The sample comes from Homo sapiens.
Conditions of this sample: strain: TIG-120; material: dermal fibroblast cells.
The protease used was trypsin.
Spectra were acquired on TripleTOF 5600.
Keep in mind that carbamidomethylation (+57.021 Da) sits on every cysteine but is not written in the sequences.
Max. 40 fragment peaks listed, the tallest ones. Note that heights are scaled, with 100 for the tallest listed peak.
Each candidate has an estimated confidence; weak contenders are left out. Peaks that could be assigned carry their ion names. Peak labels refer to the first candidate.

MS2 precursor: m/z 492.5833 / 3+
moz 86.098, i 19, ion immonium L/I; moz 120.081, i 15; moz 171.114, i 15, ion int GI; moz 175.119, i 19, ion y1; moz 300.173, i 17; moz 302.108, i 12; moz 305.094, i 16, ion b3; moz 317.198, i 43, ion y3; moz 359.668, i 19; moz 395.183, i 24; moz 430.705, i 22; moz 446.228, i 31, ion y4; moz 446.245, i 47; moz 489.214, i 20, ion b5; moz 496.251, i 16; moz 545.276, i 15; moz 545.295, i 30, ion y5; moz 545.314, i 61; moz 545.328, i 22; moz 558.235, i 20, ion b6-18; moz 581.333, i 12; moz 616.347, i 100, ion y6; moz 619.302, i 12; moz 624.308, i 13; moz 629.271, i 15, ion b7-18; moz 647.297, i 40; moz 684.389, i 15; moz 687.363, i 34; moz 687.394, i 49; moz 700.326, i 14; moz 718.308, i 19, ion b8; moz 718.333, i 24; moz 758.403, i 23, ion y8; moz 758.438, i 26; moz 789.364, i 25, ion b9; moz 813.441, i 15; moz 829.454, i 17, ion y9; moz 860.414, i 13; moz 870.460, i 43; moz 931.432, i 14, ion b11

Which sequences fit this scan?
CSGIASAAAAAVEAAR (confident)

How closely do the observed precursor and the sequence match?
The theoretical m/z is 492.5806, which gives an error of +5.6 ppm.

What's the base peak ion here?
You are looking at y6 at m/z 616.347, which corresponds to the last 6 residues (AVEAAR), charge 1+.

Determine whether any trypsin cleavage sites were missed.
No, none.